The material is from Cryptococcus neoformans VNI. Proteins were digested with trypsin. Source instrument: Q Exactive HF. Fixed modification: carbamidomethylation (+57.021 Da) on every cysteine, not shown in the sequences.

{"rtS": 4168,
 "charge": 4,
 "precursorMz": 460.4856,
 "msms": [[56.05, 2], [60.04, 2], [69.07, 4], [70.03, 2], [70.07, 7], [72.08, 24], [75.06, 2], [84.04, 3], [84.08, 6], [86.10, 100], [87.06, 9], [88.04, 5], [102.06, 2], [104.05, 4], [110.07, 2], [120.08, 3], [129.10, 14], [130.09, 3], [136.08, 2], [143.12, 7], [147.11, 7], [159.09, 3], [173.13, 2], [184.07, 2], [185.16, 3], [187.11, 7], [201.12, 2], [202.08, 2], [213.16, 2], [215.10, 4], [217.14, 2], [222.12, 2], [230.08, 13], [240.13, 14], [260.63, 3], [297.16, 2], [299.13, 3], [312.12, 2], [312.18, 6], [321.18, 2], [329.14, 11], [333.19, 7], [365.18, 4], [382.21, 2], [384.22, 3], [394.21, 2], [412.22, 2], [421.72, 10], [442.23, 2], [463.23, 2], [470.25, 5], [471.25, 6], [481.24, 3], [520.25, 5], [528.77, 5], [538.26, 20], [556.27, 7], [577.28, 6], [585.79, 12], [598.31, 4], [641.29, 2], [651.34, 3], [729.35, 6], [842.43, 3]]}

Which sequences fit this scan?
1. EKPGSGINDVLMQHWK: very strong

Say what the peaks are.
imm(L/I) at 86.10, imm(V) at 72.08, b6-H2O+ at 538.26, b2-H2O+ at 240.13, y1-H2O+ at 129.10, ND internal at 230.08, y9++ at 585.79, NDV internal at 329.14, y6++ at 421.72, imm(N) at 87.06, imm(P) at 70.07, y2+ at 333.19, b6+ at 556.27, DV-CO internal at 187.11, y1+ at 147.11, y5+ at 729.35, y7++ at 471.25, y9-NH3++ at 577.28, imm(K-NH3) at 84.08, y8++ at 528.77, y8-NH3++ at 520.25, imm(D) at 88.04, y3+ at 470.25, imm(M) at 104.05, y4+ at 598.31, y5++ at 365.18, DV internal at 215.10, a4+ at 384.22, y6+ at 842.43, b7-H2O+ at 651.34, PGSG internal at 299.13, VL-CO internal at 185.16, imm(W) at 159.09, y1-NH3+ at 130.09, b5-H2O+ at 481.24, imm(E-H2O) at 84.04, GSG internal at 202.08, imm(S) at 60.04, b4+ at 412.22, INDV internal at 442.23, b4-H2O+ at 394.21, imm(H) at 110.07, VL internal at 213.16, a1+ at 102.06, GSG-H2O internal at 184.07

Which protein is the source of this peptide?
phosphoglucomutase (alpha-D-glucose-1,6-bisphosphate-dependent) (CNAG_06313, J9W313), residues 400 to 415.